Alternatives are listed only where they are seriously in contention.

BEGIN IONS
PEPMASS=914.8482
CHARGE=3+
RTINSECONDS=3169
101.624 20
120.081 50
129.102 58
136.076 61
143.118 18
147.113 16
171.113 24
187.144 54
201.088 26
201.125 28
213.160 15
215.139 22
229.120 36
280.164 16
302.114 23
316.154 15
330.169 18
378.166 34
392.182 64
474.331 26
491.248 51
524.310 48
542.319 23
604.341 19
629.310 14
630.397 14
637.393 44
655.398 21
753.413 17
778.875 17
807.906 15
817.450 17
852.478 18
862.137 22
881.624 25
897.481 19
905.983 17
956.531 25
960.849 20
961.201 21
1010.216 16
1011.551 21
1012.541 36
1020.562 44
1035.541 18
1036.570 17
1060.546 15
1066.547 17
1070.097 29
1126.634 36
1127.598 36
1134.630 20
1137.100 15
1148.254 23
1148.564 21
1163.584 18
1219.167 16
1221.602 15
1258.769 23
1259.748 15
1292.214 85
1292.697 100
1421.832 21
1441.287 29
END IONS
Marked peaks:
ion	m/z
y1 +K	147.11
y8	881.62
y11 +TFE	1258.77
y12 +Y	1421.83
y16²⁺	956.53
y17²⁺ +Q	1020.56
y18²⁺ +V	1070.10
y19²⁺ +L	1126.63
b2 +ID	229.12
b3 +Y	392.18
b4 +V	491.25
b5 +L	604.34
y1-H2O	129.10
y15-NH3²⁺	897.48
y17-H2O²⁺	1011.55
a2	201.13
internal-DYV	378.17
imm F	120.08
imm Y	136.08
Putative peptide: IDYVLVQTFNQYTFEPIKVILAK [probable, 90%]
Modifications: none; Elemental formula: C132H204N28O35; Monoisotopic mass: 2741.5044 Da; Precursor error: +6.7 ppm; Intensity explained: 37%; Bond coverage: 10 of 22; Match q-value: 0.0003; Protein match: Isoleucine--tRNA ligase (ileS, F0REU4); Protein's organism: Cellulophaga lytica; Residues whose order the peaks leave open: I1-D2, T8-Q11, T13-E15, P16-A22

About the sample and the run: The study covers Cellulophaga lytica and Pseudosulfitobacter pseudonitzschiae. Experimental condition: material: cells from agar colonies; medium: RMAR agar (1.2% agar). The proteins had been digested by trypsin. Fragmentation: HCD; instrument: Orbitrap Exploris 480.